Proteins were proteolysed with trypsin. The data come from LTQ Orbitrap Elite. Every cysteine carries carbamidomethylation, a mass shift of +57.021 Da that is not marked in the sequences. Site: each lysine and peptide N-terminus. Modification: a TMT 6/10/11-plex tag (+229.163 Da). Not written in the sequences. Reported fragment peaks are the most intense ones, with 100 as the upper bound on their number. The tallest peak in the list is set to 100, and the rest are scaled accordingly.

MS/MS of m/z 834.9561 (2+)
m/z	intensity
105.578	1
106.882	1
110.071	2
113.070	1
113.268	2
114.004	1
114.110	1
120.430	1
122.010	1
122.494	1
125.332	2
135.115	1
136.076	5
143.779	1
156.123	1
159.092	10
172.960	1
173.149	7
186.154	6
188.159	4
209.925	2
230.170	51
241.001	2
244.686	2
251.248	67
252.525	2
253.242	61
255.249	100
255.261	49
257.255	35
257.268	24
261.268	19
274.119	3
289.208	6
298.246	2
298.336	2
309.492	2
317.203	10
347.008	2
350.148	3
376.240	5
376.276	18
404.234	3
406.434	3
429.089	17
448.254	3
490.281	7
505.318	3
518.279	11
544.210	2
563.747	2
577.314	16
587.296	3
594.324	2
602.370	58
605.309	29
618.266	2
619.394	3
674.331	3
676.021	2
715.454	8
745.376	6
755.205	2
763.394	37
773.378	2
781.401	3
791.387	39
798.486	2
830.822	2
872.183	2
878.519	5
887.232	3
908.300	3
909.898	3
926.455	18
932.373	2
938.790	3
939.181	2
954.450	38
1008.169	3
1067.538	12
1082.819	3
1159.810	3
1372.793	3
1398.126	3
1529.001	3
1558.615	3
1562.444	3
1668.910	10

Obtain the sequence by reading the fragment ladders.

Precursor record: m/z 834.9561 | charge 2+ | neutral mass 1667.898 Da.

Stepping through the y ions from the C-terminus, beginning from water plus a proton (19.018):
y1 376.276: +357.258 = K(+229.16)
y2 505.318: +129.042 = E
y3 602.370: +97.052 = P
y4 715.454: +113.084 = L/I
y5 878.519: +163.065 = Y
From the last y ion to the intact peptide (MH+): 790.39 = residues not identified by this step

b series, read from the N-terminus, starting from a proton (1.007):
b1 317.203: +316.196 = S with the terminal +229.16
b2 404.234: +87.031 = S
b3 518.279: +114.045 = N
b4 605.309: +87.030 = S
b5 791.387: +186.078 = W
b6 954.450: +163.063 = Y
b7 1067.538: +113.088 = L/I
From the last b ion to the whole peptide (MH+, less water): 583.36 = residues not identified by this step

The peptide that matches is SSNSWYIPEK, with a calculated mass of 1667.892 Da. These steps cannot tell L from I.

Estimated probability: 99%
Peak assignments:
376.276 → y1 +K
505.318 → y2 +E
602.370 → y3 +P
715.454 → y4 +I
878.519 → y5 +Y
317.203 → b1 +S
404.234 → b2 +S
518.279 → b3 +N
605.309 → b4 +S
791.387 → b5 +W
954.450 → b6 +Y
1067.538 → b7 +I
587.296 → b4-H2O
773.378 → b5-H2O
289.208 → a1
376.240 → a2
490.281 → a3
577.314 → a4
763.394 → a5
926.455 → a6
136.076 → imm. Y
159.092 → imm. W
230.170 → tag ion